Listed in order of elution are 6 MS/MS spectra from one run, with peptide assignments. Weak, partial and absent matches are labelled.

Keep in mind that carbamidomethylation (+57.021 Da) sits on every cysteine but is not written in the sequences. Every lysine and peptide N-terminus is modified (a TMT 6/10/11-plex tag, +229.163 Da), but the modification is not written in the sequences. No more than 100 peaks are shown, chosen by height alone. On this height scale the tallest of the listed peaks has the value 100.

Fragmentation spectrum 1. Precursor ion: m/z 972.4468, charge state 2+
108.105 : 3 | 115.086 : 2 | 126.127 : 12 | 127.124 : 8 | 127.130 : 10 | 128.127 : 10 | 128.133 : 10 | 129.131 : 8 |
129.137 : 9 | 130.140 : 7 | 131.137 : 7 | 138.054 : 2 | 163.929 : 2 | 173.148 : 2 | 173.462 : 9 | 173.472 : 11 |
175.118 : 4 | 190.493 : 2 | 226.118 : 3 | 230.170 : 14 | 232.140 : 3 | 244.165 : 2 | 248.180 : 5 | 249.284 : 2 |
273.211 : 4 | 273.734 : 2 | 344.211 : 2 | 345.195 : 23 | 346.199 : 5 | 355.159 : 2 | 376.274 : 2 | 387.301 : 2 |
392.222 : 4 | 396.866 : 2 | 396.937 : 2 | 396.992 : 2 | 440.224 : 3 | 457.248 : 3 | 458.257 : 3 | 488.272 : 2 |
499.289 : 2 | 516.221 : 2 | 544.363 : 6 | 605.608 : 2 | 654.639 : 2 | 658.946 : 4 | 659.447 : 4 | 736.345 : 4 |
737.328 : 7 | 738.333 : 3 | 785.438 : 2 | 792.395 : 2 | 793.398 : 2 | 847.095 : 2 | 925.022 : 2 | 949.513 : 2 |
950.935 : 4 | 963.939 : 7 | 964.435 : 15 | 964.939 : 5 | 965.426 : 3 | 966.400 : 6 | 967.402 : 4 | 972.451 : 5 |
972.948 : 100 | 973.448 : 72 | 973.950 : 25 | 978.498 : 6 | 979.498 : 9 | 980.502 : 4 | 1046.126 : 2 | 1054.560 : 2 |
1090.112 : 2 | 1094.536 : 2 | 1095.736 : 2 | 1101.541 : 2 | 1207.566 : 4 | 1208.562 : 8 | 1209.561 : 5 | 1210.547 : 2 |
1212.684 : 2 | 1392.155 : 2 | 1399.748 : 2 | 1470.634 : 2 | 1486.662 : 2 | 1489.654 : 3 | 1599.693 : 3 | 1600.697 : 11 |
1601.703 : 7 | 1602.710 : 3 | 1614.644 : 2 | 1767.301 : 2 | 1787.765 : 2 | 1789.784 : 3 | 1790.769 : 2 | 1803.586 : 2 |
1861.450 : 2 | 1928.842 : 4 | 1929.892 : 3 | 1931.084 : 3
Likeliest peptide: N[Deamidated]NYDNDSVTFSPQGR
Confidence: 45%
Next best: NNYDN[Deamidated]DSVTFSPQGR (confidence 35%)
Localization is not certain.
From protein: Proteasome subunit alpha type (CTHT_0028210, G0S7I0); Protein positions: 4-18
Matched peaks under the best match: 175.12 = y1, 232.14 = y2, 457.25 = y4, 792.40 = y7, 978.50 = y9, 1207.57 = y11, 1599.69 = y14, 345.20 = b1, 737.33 = b4, 966.40 = b6, 440.22 = y4-NH3, 1470.63 = b11-NH3, 963.94 = p-NH3++, 972.45 = p++, 230.17 = intact tag, 126.13 = tag reporter, 127.12 = tag reporter, 127.13 = tag reporter, 128.13 = tag reporter, 128.13 = tag reporter, 129.13 = tag reporter, 129.14 = tag reporter, 130.14 = tag reporter, 131.14 = tag reporter, 346.20 = b1 isotope, 738.33 = b4 isotope, 964.44 = p-NH3++ isotope, 964.94 = p-NH3++ 2nd isotope, 967.40 = b6 isotope

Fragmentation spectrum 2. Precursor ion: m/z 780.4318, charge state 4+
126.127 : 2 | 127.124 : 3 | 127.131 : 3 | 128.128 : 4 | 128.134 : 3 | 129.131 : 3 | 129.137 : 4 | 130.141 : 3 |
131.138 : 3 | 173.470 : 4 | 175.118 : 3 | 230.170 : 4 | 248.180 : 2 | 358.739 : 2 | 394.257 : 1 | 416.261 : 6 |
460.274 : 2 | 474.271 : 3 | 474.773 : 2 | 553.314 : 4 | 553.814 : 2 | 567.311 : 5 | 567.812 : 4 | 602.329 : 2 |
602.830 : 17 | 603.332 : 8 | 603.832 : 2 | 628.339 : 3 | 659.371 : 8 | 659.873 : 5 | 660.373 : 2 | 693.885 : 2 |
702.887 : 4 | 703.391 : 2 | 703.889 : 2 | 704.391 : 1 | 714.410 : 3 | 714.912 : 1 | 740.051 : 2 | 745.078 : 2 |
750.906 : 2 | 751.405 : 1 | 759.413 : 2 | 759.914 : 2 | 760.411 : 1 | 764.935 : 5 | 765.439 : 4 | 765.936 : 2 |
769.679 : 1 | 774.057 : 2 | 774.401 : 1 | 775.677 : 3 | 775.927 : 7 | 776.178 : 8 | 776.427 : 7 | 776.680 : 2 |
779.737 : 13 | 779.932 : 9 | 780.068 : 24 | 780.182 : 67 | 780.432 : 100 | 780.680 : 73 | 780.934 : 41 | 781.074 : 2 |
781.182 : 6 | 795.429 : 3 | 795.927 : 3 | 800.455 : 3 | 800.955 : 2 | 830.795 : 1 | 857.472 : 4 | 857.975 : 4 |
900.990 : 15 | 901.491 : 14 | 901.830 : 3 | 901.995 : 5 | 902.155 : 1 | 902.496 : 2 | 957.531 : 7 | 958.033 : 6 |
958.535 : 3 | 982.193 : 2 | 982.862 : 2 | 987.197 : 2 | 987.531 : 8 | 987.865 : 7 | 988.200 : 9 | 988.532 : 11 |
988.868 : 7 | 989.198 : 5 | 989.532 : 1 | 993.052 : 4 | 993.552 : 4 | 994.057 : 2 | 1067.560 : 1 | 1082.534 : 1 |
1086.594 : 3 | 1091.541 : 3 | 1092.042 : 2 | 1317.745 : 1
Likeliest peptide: KEACWAISNATSGGLQKPDQIR as its M+1 isotope
Confidence: 99%
Modifications: only the fixed ones; Formula: C127[13C]12H228N35[15N]3O40S; Theoretical neutral mass: 3116.7009 Da; From protein: Importin subunit alpha (CTHT_0052900, G0SDT2); Protein positions: 395-416
Matched peaks: 175.12 = y1, 416.26 = y3, 628.34 = y5, 714.41 = y11++, 764.94 = y12++, 800.46 = y13++, 857.47 = y14++, 900.99 = y15++, 957.53 = y16++, 993.05 = y17++, 358.74 = b2++, 394.26 = b3++, 474.27 = b4++, 567.31 = b5++, 602.83 = b6++, 1317.75 = b7, 659.37 = b7++, 702.89 = b8++, 759.91 = b9++, 795.43 = b10++, 830.80 = b17+++, 693.89 = b8-H2O++, 750.91 = b9-H2O++, 775.68 = p-H2O++++, 775.93 = p-NH3++++, 780.18 = p++++, 230.17 = intact tag, 126.13 = tag reporter, 127.12 = tag reporter, 127.13 = tag reporter, 128.13 = tag reporter, 128.13 = tag reporter, 129.13 = tag reporter, 129.14 = tag reporter, 130.14 = tag reporter, 131.14 = tag reporter, 474.77 = b4++ isotope, 567.81 = b5++ isotope, 603.33 = b6++ isotope, 603.83 = b6++ 2nd isotope, 659.87 = b7++ isotope, 660.37 = b7++ 2nd isotope, 703.39 = b8++ isotope, 703.89 = b8++ 2nd isotope, 704.39 = b8++ 3rd isotope, 714.91 = y11++ isotope, 751.41 = b9-H2O++ isotope, 760.41 = b9++ isotope, 765.44 = y12++ isotope, 765.94 = y12++ 2nd isotope, 776.18 = p-NH3++++ isotope, 776.43 = p-NH3++++ 2nd isotope, 776.68 = p-NH3++++ 3rd isotope, 780.43 = p++++ isotope, 780.68 = p++++ 2nd isotope, 780.93 = p++++ 3rd isotope, 795.93 = b10++ isotope, 800.96 = y13++ isotope, 857.98 = y14++ isotope, 901.49 = y15++ isotope, 902.00 = y15++ 2nd isotope, 902.50 = y15++ 3rd isotope, 958.03 = y16++ isotope, 958.54 = y16++ 2nd isotope, 993.55 = y17++ isotope, 994.06 = y17++ 2nd isotope

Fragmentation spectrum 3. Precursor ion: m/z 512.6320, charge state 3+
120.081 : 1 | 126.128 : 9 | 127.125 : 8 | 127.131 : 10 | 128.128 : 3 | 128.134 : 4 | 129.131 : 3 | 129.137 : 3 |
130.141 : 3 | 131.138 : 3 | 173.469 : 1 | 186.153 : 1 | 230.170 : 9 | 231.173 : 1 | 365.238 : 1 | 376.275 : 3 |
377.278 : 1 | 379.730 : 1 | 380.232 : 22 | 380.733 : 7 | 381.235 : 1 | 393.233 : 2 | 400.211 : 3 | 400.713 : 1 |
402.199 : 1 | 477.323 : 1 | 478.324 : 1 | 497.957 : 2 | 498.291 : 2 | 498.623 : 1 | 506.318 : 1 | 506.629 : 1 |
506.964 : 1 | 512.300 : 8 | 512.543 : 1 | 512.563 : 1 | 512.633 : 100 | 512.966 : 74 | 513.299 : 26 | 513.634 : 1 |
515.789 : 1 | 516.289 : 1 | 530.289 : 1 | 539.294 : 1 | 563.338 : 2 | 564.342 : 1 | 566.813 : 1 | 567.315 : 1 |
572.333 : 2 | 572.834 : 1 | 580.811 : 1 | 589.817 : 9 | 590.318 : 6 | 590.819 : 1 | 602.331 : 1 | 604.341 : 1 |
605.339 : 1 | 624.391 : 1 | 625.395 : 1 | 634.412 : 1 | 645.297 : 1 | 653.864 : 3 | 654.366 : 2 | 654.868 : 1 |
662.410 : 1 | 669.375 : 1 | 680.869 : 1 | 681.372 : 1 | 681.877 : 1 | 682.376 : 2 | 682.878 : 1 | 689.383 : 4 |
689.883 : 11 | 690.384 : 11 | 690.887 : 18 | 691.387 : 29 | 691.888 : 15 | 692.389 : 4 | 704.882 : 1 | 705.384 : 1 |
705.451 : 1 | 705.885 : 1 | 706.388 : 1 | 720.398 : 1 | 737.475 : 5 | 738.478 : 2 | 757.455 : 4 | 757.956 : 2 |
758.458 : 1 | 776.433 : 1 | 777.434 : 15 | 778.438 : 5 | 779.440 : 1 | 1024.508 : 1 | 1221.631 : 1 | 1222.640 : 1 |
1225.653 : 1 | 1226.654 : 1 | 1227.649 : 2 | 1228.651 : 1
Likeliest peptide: YLGVDLFTK and a sodium ion in place of a proton (+21.982 Da), position not fixed by the fragments
Confidence: 40%
Matched peaks: 376.28 = y1, 477.32 = y2, 624.39 = y3, 737.48 = y4, 515.79 = y7++, 572.33 = y8++, 393.23 = b1, 506.32 = b2, 563.34 = b3, 662.41 = b4, 365.24 = a1, 634.41 = a4, 506.63 = p-H2O+++, 512.63 = p+++, 120.08 = F immonium, 230.17 = intact tag, 126.13 = tag reporter, 127.13 = tag reporter, 127.13 = tag reporter, 128.13 = tag reporter, 128.13 = tag reporter, 129.13 = tag reporter, 129.14 = tag reporter, 130.14 = tag reporter, 131.14 = tag reporter, 231.17 = intact tag isotope, 377.28 = y1 isotope, 478.32 = y2 isotope, 506.96 = p-H2O+++ isotope, 512.97 = p+++ isotope, 513.30 = p+++ 2nd isotope, 513.63 = p+++ 3rd isotope, 564.34 = b3 isotope, 572.83 = y8++ isotope, 625.40 = y3 isotope, 738.48 = y4 isotope

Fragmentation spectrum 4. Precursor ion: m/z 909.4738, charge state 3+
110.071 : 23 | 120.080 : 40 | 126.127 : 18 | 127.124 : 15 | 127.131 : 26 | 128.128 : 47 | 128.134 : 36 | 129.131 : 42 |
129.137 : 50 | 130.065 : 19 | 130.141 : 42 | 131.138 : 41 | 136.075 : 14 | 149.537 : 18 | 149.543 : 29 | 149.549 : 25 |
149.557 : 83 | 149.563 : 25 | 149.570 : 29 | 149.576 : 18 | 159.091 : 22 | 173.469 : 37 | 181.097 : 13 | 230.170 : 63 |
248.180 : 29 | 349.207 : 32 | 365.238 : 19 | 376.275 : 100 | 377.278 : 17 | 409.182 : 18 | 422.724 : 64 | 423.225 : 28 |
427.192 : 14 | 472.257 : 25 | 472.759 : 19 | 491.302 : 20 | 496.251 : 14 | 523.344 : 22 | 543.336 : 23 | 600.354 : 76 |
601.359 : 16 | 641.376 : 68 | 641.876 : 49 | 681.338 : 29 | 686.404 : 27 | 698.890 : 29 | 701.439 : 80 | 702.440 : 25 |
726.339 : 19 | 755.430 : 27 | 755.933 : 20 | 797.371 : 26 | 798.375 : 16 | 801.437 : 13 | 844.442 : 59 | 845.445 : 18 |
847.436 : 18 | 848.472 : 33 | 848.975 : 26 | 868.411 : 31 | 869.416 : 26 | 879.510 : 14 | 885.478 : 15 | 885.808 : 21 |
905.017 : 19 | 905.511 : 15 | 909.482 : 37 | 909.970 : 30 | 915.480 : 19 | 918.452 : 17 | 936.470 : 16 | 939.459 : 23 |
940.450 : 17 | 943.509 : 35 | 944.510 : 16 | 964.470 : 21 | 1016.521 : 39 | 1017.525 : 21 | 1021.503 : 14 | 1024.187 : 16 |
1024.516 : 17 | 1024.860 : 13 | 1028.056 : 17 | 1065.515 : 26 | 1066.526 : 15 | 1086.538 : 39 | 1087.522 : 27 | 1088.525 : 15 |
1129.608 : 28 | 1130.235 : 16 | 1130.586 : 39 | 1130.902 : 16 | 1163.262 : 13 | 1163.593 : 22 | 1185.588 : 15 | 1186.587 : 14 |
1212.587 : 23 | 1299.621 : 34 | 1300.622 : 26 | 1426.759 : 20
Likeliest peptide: SGYSGPWTFSPTVLTNDYFK as its M+1 isotope
Confidence: 90%
Modifications: only the fixed ones; Formula: C123[13C]8H187N25[15N]2O36; Theoretical neutral mass: 2724.3841 Da; From protein: Peroxidase (CTHT_0054130, G0SBM7); Protein positions: 249-268
Matched peaks: 376.28 = y1, 523.34 = y2, 686.40 = y3, 801.44 = y4, 915.48 = y5, 1016.52 = y6, 1129.61 = y7, 1426.76 = y10, 681.34 = b5, 964.47 = b7, 1065.52 = b8, 1212.59 = b9, 1299.62 = b10, 1086.54 = y17-NH3++, 936.47 = a7, 120.08 = F immonium, 136.08 = Y immonium, 159.09 = W immonium, 230.17 = intact tag, 126.13 = tag reporter, 127.12 = tag reporter, 127.13 = tag reporter, 128.13 = tag reporter, 128.13 = tag reporter, 129.13 = tag reporter, 129.14 = tag reporter, 130.14 = tag reporter, 131.14 = tag reporter, 377.28 = y1 isotope, 1017.53 = y6 isotope, 1066.53 = b8 isotope, 1300.62 = b10 isotope

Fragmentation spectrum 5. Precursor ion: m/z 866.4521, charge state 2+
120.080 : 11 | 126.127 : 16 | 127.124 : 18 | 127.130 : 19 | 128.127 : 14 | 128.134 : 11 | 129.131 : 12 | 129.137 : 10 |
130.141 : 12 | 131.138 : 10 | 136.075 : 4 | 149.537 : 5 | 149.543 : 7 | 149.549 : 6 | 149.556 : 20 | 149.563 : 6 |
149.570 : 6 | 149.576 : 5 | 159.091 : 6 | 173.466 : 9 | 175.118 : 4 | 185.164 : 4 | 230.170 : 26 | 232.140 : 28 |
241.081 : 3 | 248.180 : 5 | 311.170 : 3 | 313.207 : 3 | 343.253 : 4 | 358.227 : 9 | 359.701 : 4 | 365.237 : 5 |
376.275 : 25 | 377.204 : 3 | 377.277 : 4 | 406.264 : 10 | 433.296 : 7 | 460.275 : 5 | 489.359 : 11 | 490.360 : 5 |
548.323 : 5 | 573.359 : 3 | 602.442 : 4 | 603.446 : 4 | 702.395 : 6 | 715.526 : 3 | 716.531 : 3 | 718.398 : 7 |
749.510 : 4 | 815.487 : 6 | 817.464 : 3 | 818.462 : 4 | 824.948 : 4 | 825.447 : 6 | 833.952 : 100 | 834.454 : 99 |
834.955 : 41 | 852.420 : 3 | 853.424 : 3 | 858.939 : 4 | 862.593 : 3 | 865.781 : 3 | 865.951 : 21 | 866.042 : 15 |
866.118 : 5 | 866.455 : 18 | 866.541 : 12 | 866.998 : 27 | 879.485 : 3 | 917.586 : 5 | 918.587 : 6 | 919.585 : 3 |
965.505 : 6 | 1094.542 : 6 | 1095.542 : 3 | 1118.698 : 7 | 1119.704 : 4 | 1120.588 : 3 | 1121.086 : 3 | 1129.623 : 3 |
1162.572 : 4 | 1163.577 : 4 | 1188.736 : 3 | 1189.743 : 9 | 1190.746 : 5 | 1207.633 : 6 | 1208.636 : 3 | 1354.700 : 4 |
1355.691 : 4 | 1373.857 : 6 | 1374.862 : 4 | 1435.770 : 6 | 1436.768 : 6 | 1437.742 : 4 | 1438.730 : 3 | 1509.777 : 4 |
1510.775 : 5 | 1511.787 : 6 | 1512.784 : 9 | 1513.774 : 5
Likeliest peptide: M[Oxidation]FIELFGSLTDGR as its M+1 isotope
Confidence: 90%
Modifications: oxidation on M1; Formula: C75[13C]4H124N17[15N]O23S; Theoretical neutral mass: 1729.8912 Da; From protein: Aldehyde-forming enzyme-like protein (CTHT_0050960, G0SD93); Protein positions: 263-275
Matched peaks: 175.12 = y1, 232.14 = y2, 852.42 = y8, 965.51 = y9, 1094.54 = y10, 1207.63 = y11, 1354.70 = y12, 377.20 = b1, 879.49 = b5, 460.28 = b2-CH4SO, 573.36 = b3-CH4SO, 815.49 = b5-CH4SO, 1435.77 = b11-CH4SO, 833.95 = p-CH4SO++, 865.95 = p++, 120.08 = F immonium, 230.17 = intact tag, 126.13 = tag reporter, 127.12 = tag reporter, 127.13 = tag reporter, 128.13 = tag reporter, 128.13 = tag reporter, 129.13 = tag reporter, 129.14 = tag reporter, 130.14 = tag reporter, 131.14 = tag reporter, 834.45 = p-CH4SO++ isotope, 834.96 = p-CH4SO++ 2nd isotope, 853.42 = y8 isotope, 866.46 = p++ isotope, 1095.54 = y10 isotope, 1208.64 = y11 isotope, 1436.77 = b11-CH4SO isotope

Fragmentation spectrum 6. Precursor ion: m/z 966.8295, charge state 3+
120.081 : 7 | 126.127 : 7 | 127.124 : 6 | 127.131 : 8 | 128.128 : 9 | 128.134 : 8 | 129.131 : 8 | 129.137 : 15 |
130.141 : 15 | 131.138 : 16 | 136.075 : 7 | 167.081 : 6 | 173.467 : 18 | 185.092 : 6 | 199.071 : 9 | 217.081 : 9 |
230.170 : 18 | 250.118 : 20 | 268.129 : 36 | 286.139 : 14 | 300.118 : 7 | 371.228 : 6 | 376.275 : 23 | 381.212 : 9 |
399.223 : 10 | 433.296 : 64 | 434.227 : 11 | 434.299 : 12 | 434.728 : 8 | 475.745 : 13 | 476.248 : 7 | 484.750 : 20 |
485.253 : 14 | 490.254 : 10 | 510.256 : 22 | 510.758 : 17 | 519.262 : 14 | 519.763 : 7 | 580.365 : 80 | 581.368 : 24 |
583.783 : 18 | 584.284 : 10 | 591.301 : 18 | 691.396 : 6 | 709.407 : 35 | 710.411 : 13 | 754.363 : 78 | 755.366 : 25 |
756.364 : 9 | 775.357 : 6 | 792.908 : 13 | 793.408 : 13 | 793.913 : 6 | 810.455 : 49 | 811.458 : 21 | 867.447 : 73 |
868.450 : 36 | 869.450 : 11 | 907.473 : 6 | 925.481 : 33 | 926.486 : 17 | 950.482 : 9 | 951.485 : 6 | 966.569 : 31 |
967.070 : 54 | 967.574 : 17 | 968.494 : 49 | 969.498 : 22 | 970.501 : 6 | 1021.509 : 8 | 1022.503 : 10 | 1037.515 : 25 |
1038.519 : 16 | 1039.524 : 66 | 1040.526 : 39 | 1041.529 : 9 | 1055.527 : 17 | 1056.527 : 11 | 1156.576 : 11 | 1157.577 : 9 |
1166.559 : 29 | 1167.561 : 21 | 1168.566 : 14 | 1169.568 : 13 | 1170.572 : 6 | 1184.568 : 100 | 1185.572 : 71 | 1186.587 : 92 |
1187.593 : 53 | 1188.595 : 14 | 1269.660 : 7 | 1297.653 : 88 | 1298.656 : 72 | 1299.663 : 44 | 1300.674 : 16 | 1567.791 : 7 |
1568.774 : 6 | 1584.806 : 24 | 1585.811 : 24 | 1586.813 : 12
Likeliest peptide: METYLTSELP[Oxidation]STLFNDTEFGK as its M+1 isotope
Confidence: 90%
Modifications: oxidation on P10; Formula: C124[13C]8H203N25[15N]2O43S; Theoretical neutral mass: 2896.4458 Da; From protein: S-formylglutathione hydrolase (CTHT_0070110, G0SHI2); Protein positions: 125-145
Matched peaks: 376.28 = y1, 433.30 = y2, 580.37 = y3, 709.41 = y4, 810.46 = y5, 925.48 = y6, 1039.52 = y7, 1186.59 = y8, 490.25 = b2, 591.30 = b3, 754.36 = b4, 867.45 = b5, 968.49 = b6, 1055.53 = b7, 1184.57 = b8, 1297.65 = b9, 691.40 = y4-H2O, 907.47 = y6-H2O, 1021.51 = y7-H2O, 1022.50 = y7-NH3, 950.48 = b6-H2O, 1037.52 = b7-H2O, 1166.56 = b8-H2O, 1156.58 = a8, 1269.66 = a9, 199.07 = int(SE-H2O), 217.08 = int(SE), 476.25 = int(TLFN), 120.08 = F immonium, 136.08 = Y immonium, 230.17 = intact tag, 126.13 = tag reporter, 127.12 = tag reporter, 127.13 = tag reporter, 128.13 = tag reporter, 128.13 = tag reporter, 129.13 = tag reporter, 129.14 = tag reporter, 130.14 = tag reporter, 131.14 = tag reporter, 434.30 = y2 isotope, 581.37 = y3 isotope, 710.41 = y4 isotope, 755.37 = b4 isotope, 756.36 = b4 2nd isotope, 811.46 = y5 isotope, 868.45 = b5 isotope, 869.45 = b5 2nd isotope, 926.49 = y6 isotope, 951.49 = b6-H2O isotope, 969.50 = b6 isotope, 970.50 = b6 2nd isotope, 1038.52 = b7-H2O isotope, 1040.53 = y7 isotope, 1041.53 = y7 2nd isotope, 1056.53 = b7 isotope, 1157.58 = a8 isotope, 1167.56 = b8-H2O isotope, 1168.57 = b8-H2O 2nd isotope, 1169.57 = b8-H2O 3rd isotope, 1185.57 = b8 isotope, 1187.59 = y8 isotope, 1188.60 = y8 2nd isotope, 1298.66 = b9 isotope, 1299.66 = b9 2nd isotope, 1300.67 = b9 3rd isotope

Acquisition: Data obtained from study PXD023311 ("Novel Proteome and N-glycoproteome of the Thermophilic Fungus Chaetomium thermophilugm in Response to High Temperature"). The sample comes from Thermochaetoides thermophila. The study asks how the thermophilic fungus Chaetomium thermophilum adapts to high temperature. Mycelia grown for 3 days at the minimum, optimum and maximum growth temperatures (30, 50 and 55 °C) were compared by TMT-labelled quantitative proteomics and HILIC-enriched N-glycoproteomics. Recorded for this sample: strain: CGMCC 3.17990; material: mycelium; medium: CCM medium; time: 3 days growth; temperature: 30, 50 and 55 °C mixed in one TMT set; fraction: 2. Cleavage enzyme: trypsin. Instrument and fragmentation method: Q Exactive Plus, HCD.